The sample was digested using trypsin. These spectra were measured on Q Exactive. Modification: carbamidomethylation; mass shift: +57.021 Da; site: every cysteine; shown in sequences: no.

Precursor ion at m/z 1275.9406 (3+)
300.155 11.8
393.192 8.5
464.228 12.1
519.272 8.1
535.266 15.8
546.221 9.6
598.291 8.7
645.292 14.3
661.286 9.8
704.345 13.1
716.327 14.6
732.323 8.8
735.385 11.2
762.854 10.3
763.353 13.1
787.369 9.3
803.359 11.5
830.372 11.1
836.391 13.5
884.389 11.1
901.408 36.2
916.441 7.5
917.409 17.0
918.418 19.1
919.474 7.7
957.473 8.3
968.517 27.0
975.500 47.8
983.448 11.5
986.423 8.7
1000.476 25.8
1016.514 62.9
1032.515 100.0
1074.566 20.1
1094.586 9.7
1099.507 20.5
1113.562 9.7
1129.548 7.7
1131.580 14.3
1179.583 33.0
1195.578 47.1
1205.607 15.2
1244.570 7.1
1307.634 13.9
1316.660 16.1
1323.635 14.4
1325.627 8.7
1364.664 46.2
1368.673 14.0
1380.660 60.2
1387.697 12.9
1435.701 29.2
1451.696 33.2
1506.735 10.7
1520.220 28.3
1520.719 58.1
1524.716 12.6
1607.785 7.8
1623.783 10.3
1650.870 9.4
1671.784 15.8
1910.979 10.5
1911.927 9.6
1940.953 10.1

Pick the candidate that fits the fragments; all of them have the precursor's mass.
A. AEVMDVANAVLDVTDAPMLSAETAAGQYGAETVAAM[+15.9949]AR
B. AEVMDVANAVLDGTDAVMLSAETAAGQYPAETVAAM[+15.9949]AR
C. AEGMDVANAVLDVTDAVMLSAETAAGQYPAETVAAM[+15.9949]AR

AEVMDVANAVLDGTDAVMLSAETAAGQYPAETVAAM[+15.9949]AR, candidate B. In terms of matched b and y ions, the counts are 12 for A, 20 for B and 12 for C.

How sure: 99%
Fragment assignments: {"y10": 1032.52, "y13": 1380.66, "y11": 1195.58, "b9": 901.41, "y14": 1451.70, "y10-CH4SO": 968.52, "b10": 1000.48, "y13-CH4SO": 1316.66, "y5": 535.27, "b17": 1671.78, "b7": 716.33, "y12": 1323.64, "y11-CH4SO": 1131.58, "b6": 645.29, "y14-CH4SO": 1387.70, "y4": 464.23, "b3": 300.16, "b10-NH3": 983.45, "y7": 735.39, "b9-NH3": 884.39, "b8": 830.37, "y16": 1623.78, "b11": 1113.56, "b5": 546.22, "y11++": 598.29, "y3": 393.19}